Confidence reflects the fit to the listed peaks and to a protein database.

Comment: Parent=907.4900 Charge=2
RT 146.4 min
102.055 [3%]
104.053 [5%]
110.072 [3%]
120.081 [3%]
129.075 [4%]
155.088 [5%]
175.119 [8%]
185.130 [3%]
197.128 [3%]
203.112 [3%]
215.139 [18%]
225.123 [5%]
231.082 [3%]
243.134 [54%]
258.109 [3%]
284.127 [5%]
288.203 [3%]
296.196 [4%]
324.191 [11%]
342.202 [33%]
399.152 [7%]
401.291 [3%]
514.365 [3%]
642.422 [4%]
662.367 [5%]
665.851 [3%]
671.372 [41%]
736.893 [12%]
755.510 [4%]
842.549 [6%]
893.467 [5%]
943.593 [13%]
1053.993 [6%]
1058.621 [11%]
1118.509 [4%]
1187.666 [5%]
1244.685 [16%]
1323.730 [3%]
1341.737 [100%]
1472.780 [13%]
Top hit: ELVMPGEDTSLQLLLR, near certain
Modified residues: none
Mass error: -0.0 ppm
Cleavages seen: 12 of 15
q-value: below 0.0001
Measured neutral mass: 1812.965 Da
Peaks accounted for: a1 = 102.055, Imm-M = 104.053, y1 = 175.119, a2 = 215.139, b2-H2O = 225.123, b2 = 243.134, int. PGE = 284.127, y2 = 288.203, b3-H2O = 324.191, b3 = 342.202, int. PGED = 399.152, y3 = 401.291, y12-H2O²⁺ = 662.367, y12²⁺ = 671.372, y13²⁺ = 736.893, y6 = 755.510, y7 = 842.549, y8 = 943.593, y9 = 1058.621, y10 = 1187.666, y11 = 1244.685, y12-H2O = 1323.730, y12 = 1341.737, y13 = 1472.780

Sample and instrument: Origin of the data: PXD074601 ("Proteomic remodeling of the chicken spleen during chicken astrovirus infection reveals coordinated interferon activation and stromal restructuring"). Sample species: Gallus gallus. Sample conditions: strain: specific-pathogen-free White Leghorn; material: spleen; time: 4 days post-infection. The enzyme used for digestion was trypsin. What were the spectra measured on? Q Exactive.